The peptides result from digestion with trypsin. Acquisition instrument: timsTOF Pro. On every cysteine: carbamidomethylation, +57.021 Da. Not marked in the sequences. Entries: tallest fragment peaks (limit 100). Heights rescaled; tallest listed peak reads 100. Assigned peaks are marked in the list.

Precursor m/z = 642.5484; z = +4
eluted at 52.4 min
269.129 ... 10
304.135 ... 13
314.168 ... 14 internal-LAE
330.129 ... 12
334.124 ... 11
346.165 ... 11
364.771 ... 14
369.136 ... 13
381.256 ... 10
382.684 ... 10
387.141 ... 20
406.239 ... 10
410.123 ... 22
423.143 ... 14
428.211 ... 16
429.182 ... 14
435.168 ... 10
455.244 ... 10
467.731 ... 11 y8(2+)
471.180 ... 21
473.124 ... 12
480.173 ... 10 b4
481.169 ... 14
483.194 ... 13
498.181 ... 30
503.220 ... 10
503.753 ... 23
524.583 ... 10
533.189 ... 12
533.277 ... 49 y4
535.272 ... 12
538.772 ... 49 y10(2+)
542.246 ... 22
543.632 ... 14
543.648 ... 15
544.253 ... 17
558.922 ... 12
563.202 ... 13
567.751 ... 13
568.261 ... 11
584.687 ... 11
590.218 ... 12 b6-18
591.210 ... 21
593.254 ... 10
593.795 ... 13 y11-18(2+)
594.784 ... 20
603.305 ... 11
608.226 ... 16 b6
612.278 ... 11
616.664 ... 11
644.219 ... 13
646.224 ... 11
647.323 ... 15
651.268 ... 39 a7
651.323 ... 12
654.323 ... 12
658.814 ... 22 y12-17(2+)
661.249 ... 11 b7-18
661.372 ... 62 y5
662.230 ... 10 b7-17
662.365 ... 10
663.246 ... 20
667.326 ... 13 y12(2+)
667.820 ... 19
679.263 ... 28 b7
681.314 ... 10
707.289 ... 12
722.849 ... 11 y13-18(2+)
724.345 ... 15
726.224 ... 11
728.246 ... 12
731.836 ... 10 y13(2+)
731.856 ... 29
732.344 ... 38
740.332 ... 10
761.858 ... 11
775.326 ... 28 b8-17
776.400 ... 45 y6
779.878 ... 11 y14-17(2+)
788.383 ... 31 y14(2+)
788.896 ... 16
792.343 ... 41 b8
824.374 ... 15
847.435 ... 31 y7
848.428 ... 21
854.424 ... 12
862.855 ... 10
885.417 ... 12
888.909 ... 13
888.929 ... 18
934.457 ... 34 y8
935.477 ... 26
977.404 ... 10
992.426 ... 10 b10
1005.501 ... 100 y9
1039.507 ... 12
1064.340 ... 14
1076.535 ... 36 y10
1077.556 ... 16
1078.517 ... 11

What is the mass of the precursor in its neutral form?
By the relation M = (m/z − 1.00728) × 4, M is 2566.164 Da.

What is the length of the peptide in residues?
It contains 24 residues.

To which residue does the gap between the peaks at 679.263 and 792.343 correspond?
Delta = 113.080; match: leucine or isoleucine (L/I) (residue mass 113.084).

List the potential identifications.
YSNDGAALAELEEQAASADKPNFR
Confidence: secure
Other possibilities: -

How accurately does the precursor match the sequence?
Since the calculated m/z is 642.5557, the error works out to -11.3 ppm.

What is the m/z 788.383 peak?
Identity of m/z 788.383: y14(2+) - the last 14 residues (LEEQAASADKPNFR), charge 2+.

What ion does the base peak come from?
Peak at m/z 1005.501, assigned y9: the last 9 residues (ASADKPNFR), charge 1+.